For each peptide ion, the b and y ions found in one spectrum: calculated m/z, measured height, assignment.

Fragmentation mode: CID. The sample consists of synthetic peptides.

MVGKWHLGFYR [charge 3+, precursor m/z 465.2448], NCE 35
MZ=175.119 rel_int=8 ion=y1
MZ=208.620 rel_int=1 ion=b4^2
MZ=231.116 rel_int=69 ion=b2
MZ=243.129 rel_int=3 ion=y3^2
MZ=271.640 rel_int=2 ion=y4^2
MZ=288.138 rel_int=5 ion=b3
MZ=328.182 rel_int=26 ion=y5^2
MZ=338.182 rel_int=9 ion=y2
MZ=370.189 rel_int=26 ion=b6^2
MZ=396.711 rel_int=15 ion=y6^2
MZ=416.233 rel_int=8 ion=b4
MZ=426.731 rel_int=31 ion=b7^2
MZ=485.251 rel_int=21 ion=y3
MZ=489.751 rel_int=55 ion=y7^2
MZ=528.776 rel_int=3 ion=b9^2
MZ=542.272 rel_int=160 ion=y4
MZ=553.798 rel_int=10 ion=y8^2
MZ=582.309 rel_int=999 ion=y9^2
MZ=602.312 rel_int=5 ion=b5
MZ=610.308 rel_int=6 ion=b10^2
MZ=631.843 rel_int=344 ion=y10^2
MZ=655.356 rel_int=59 ion=y5
MZ=739.371 rel_int=29 ion=b6
MZ=792.415 rel_int=21 ion=y6
MZ=852.455 rel_int=1 ion=b7
MZ=978.494 rel_int=16 ion=y7
MZ=1106.589 rel_int=1 ion=y8

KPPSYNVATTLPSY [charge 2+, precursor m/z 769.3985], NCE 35
MZ=226.155 rel_int=4 ion=b2
MZ=269.113 rel_int=28 ion=y2
MZ=323.208 rel_int=3 ion=b3
MZ=366.166 rel_int=435 ion=y3
MZ=410.240 rel_int=4 ion=b4
MZ=429.229 rel_int=2 ion=b8^2
MZ=479.250 rel_int=47 ion=y4
MZ=530.277 rel_int=5 ion=b10^2
MZ=573.303 rel_int=8 ion=b5
MZ=580.298 rel_int=12 ion=y5
MZ=586.819 rel_int=32 ion=b11^2
MZ=635.346 rel_int=44 ion=b12^2
MZ=678.862 rel_int=184 ion=b13^2
MZ=681.345 rel_int=26 ion=y6
MZ=687.346 rel_int=40 ion=b6
MZ=752.383 rel_int=33 ion=y7
MZ=786.414 rel_int=36 ion=b7
MZ=851.451 rel_int=3 ion=y8
MZ=857.452 rel_int=46 ion=b8
MZ=958.499 rel_int=58 ion=b9
MZ=965.494 rel_int=5 ion=y9
MZ=1059.547 rel_int=72 ion=b10
MZ=1128.557 rel_int=23 ion=y10
MZ=1172.631 rel_int=999 ion=b11
MZ=1215.589 rel_int=1 ion=y11
MZ=1269.684 rel_int=1 ion=b12
MZ=1312.642 rel_int=6 ion=y12
MZ=1356.716 rel_int=3 ion=b13
MZ=1409.695 rel_int=1 ion=y13

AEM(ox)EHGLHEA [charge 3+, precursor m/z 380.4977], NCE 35
MZ=201.087 rel_int=266 ion=b2
MZ=219.098 rel_int=23 ion=y2
MZ=263.635 rel_int=2 ion=y5^2
MZ=307.616 rel_int=72 ion=b5^2
MZ=332.164 rel_int=29 ion=y6^2
MZ=336.126 rel_int=23 ion=b6^2
MZ=348.122 rel_int=25 ion=b3
MZ=356.156 rel_int=14 ion=y3
MZ=392.668 rel_int=2 ion=b7^2
MZ=396.685 rel_int=39 ion=y7^2
MZ=461.198 rel_int=145 ion=b8^2
MZ=469.241 rel_int=9 ion=y4
MZ=470.203 rel_int=999 ion=y8^2
MZ=477.165 rel_int=8 ion=b4
MZ=525.719 rel_int=390 ion=b9^2
MZ=526.262 rel_int=390 ion=y5
MZ=534.724 rel_int=436 ion=y9^2
MZ=663.321 rel_int=8 ion=y6
MZ=784.329 rel_int=10 ion=b7
MZ=792.363 rel_int=2 ion=y7

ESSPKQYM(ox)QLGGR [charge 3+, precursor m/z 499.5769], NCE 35
MZ=175.119 rel_int=18 ion=y1
MZ=201.627 rel_int=15 ion=y4^2
MZ=217.082 rel_int=12 ion=b2
MZ=232.140 rel_int=29 ion=y2
MZ=265.134 rel_int=1 ion=b5^2
MZ=265.656 rel_int=53 ion=y5^2
MZ=289.162 rel_int=999 ion=y3
MZ=304.114 rel_int=7 ion=b3
MZ=339.174 rel_int=107 ion=y6^2
MZ=402.246 rel_int=288 ion=y4
MZ=420.705 rel_int=84 ion=y7^2
MZ=484.213 rel_int=77 ion=b8^2
MZ=484.735 rel_int=48 ion=y8^2
MZ=530.305 rel_int=412 ion=y5
MZ=548.242 rel_int=4 ion=b9^2
MZ=548.782 rel_int=105 ion=y9^2
MZ=597.308 rel_int=336 ion=y10^2
MZ=604.784 rel_int=65 ion=b10^2
MZ=640.824 rel_int=94 ion=y11^2
MZ=657.320 rel_int=4 ion=b6
MZ=661.806 rel_int=1 ion=b12^2
MZ=677.340 rel_int=37 ion=y6
MZ=684.340 rel_int=12 ion=y12^2
MZ=820.384 rel_int=4 ion=b7
MZ=840.403 rel_int=3 ion=y7
MZ=967.419 rel_int=1 ion=b8
MZ=968.462 rel_int=2 ion=y8
MZ=1096.557 rel_int=1 ion=y9

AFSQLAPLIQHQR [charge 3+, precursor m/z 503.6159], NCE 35
MZ=175.119 rel_int=11 ion=y1
MZ=219.113 rel_int=140 ion=b2
MZ=284.651 rel_int=6 ion=y4^2
MZ=303.178 rel_int=28 ion=y2
MZ=306.145 rel_int=37 ion=b3
MZ=341.193 rel_int=11 ion=y5^2
MZ=434.203 rel_int=33 ion=b4
MZ=440.236 rel_int=40 ion=y3
MZ=446.262 rel_int=117 ion=y7^2
MZ=481.780 rel_int=553 ion=y8^2
MZ=538.322 rel_int=358 ion=y9^2
MZ=547.287 rel_int=99 ion=b5
MZ=568.295 rel_int=19 ion=y4
MZ=602.352 rel_int=148 ion=y10^2
MZ=603.835 rel_int=10 ion=b11^2
MZ=618.325 rel_int=24 ion=b6
MZ=645.867 rel_int=999 ion=y11^2
MZ=667.864 rel_int=9 ion=b12^2
MZ=681.379 rel_int=15 ion=y5
MZ=715.377 rel_int=11 ion=b7
MZ=719.402 rel_int=18 ion=y12^2
MZ=828.461 rel_int=3 ion=b8
MZ=891.516 rel_int=10 ion=y7
MZ=962.553 rel_int=1 ion=y8
MZ=1075.637 rel_int=1 ion=y9

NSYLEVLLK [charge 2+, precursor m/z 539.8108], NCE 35
MZ=202.082 rel_int=196 ion=b2
MZ=260.197 rel_int=102 ion=y2
MZ=301.200 rel_int=1 ion=y5^2
MZ=357.742 rel_int=1 ion=y6^2
MZ=365.146 rel_int=467 ion=b3
MZ=373.281 rel_int=84 ion=y3
MZ=439.273 rel_int=87 ion=y7^2
MZ=472.349 rel_int=131 ion=y4
MZ=478.230 rel_int=125 ion=b4
MZ=482.789 rel_int=83 ion=y8^2
MZ=601.392 rel_int=369 ion=y5
MZ=607.272 rel_int=52 ion=b5
MZ=706.341 rel_int=44 ion=b6
MZ=714.476 rel_int=999 ion=y6
MZ=819.425 rel_int=83 ion=b7
MZ=877.539 rel_int=886 ion=y7
MZ=932.509 rel_int=61 ion=b8
MZ=964.571 rel_int=52 ion=y8